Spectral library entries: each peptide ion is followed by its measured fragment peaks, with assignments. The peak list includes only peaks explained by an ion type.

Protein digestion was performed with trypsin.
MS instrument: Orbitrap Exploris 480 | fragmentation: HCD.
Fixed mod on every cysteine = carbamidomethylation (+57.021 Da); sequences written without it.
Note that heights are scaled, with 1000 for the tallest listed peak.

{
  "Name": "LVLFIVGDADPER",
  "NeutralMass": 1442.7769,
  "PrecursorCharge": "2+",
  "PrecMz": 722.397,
  "m_z": [120.081, 175.119, 185.165, 213.160, 360.230, 401.214, 587.279, 759.325, 858.396],
  "relInt": [632, 643, 475, 369, 208, 1000, 234, 495, 688],
  "label": ["imm F", "y1", "a2", "b2", "internal VLF", "y3", "y5", "y7", "y8"]
}
Chance of being right: 0.99

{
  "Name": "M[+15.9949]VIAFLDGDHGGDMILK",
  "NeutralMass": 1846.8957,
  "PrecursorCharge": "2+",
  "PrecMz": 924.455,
  "m_z": [120.081, 129.102, 130.086, 147.113, 219.116, 247.111, 260.197, 296.197, 360.196, 870.458, 1042.502, 1157.534, 1270.605, 1417.687, 1418.687, 1488.725, 1489.724],
  "relInt": [353, 496, 239, 516, 1000, 739, 255, 231, 809, 315, 324, 319, 375, 309, 317, 394, 397],
  "label": ["imm F", "y1-H2O", "y1-NH3", "y1", "a2", "b2", "y2", "b3-CH4SO", "b3", "y8", "y10", "y11", "y12", "y13", "y13+i", "y14", "y14+i"]
}
Chance of being right: 0.99